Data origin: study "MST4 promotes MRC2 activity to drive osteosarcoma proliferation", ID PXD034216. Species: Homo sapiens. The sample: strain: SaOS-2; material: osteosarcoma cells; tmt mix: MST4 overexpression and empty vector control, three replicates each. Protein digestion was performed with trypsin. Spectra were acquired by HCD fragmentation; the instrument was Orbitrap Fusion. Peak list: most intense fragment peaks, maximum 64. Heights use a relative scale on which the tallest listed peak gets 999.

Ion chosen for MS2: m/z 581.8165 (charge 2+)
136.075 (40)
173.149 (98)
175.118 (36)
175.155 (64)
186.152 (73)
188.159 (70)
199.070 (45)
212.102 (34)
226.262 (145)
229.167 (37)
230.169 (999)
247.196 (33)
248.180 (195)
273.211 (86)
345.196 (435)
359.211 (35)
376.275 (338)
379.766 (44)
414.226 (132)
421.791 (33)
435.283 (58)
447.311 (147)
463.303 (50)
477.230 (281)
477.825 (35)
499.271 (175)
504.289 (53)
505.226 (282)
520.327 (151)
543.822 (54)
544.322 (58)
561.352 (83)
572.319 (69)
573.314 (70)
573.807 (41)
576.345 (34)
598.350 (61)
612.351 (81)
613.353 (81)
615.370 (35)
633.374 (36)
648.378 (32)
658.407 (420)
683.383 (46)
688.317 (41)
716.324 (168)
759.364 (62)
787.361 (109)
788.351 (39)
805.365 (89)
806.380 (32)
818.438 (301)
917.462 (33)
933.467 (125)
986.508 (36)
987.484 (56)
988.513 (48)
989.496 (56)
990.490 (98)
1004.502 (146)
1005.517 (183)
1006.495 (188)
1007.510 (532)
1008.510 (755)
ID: (+229.16)-DGGC(+57.02)PAK(+229.16)
Match confidence: 75%
Annotated peaks: 230.169 (tag ion), 345.196 (b1), 376.275 (y1), 447.311 (y2), 716.324 (b5), 759.364 (a6), 787.361 (b6), 818.438 (y6)